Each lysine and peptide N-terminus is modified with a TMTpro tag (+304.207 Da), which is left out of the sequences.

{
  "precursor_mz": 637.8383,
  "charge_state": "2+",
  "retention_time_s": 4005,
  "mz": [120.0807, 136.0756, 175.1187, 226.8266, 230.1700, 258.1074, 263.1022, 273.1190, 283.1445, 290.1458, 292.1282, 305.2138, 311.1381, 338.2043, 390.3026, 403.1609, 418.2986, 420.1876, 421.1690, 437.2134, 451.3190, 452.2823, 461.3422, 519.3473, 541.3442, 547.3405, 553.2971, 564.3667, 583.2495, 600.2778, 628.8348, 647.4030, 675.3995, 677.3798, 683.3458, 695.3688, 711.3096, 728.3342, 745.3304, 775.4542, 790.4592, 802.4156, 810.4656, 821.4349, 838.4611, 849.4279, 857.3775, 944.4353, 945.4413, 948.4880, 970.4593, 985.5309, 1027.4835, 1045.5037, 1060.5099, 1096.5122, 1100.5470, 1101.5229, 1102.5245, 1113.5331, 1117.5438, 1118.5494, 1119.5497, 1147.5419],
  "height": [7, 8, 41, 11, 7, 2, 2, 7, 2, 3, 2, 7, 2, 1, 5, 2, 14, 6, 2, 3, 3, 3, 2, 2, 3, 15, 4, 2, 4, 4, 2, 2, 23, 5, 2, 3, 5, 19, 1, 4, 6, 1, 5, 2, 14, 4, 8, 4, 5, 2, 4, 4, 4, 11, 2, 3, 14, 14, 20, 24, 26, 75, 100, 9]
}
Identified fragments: 175.1187 (y1); 290.1458 (y2); 437.2134 (y3); 600.2778 (y4); 728.3342 (y5); 857.3775 (y6); 418.2986 (b1); 547.3405 (b2); 675.3995 (b3); 838.4611 (b4); 985.5309 (b5); 1100.5470 (b6); 273.1190 (y2-NH3); 420.1876 (y3-NH3); 583.2495 (y4-NH3); 292.1282 (y4-NH3++); 711.3096 (y5-NH3); 821.4349 (b4-NH3); 390.3026 (a1); 519.3473 (a2); 647.4030 (a3); 810.4656 (a4); 628.8348 (precursor-H2O++); 403.1609 (internal-EQY-H2O); 421.1690 (internal-EQY); 120.0807 (imm(F)); 136.0756 (imm(Y)); 305.2138 (cleaved tag)
Best candidate: LEQYFDR
Probability correct: 99%
Not ruled out: none close
PTMs: only the fixed ones | Calculated monoisotopic mass: 1273.6627 Da | Intensity explained: 38% | Bond coverage: 6 of 6 | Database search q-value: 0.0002 | Observed mass: 1273.662 Da | Stretches of unproven order: none

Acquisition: Protease for the digest: trypsin. The mass spectrometer used for acquisition was Orbitrap Fusion Lumos.